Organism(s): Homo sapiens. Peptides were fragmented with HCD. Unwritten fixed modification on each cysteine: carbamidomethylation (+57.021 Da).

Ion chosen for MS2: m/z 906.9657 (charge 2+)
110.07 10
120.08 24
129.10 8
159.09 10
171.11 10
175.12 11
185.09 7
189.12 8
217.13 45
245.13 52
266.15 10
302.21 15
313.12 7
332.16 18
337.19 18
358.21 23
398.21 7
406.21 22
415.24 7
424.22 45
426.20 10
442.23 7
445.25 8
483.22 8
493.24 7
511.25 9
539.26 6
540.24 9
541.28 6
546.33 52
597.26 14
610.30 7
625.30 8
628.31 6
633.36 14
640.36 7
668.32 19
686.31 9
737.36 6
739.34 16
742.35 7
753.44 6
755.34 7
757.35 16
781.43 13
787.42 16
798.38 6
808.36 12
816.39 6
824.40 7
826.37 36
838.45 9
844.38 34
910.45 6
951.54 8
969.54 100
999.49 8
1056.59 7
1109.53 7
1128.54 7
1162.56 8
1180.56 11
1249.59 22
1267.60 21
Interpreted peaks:
  189.12 y2 +GL
  302.21 y3 +L
  546.33 y5 +PF
  633.36 y6 +S
  969.54 y10
  686.31 b9
  757.35 b10 +A
  844.38 b11 +S
  1109.53 b14 +PPA
  1180.56 b15 +A
  1267.60 b16 +S
  171.11 y2-H2O
  951.54 y10-H2O
  313.12 b4-H2O
  426.20 b5-H2O
  483.22 b6-H2O
  540.24 b7-H2O
  597.26 b8-H2O
  739.34 b10-H2O
  826.37 b11-H2O
  1162.56 b15-H2O
  1249.59 b16-H2O
  816.39 a11
  185.09 internal SP
  217.13 internal PF-CO
  245.13 internal PF
  266.15 internal PPA
  332.16 internal SPF
  337.19 internal PPAA
  358.21 internal PFL
  415.24 internal PFLG
  424.22 internal PPAAS
  120.08 imm. F
ID: ESGGLGGGAASPPAASPFLGL
Confidence: 0.90
Chemical formula: C80H125N21O27
Monoisotopic mass: 1811.9054 Da
Matched intensity: 72%
Order not shown by the fragments: E1-A9, P12-A14, P17-F18, G20-L21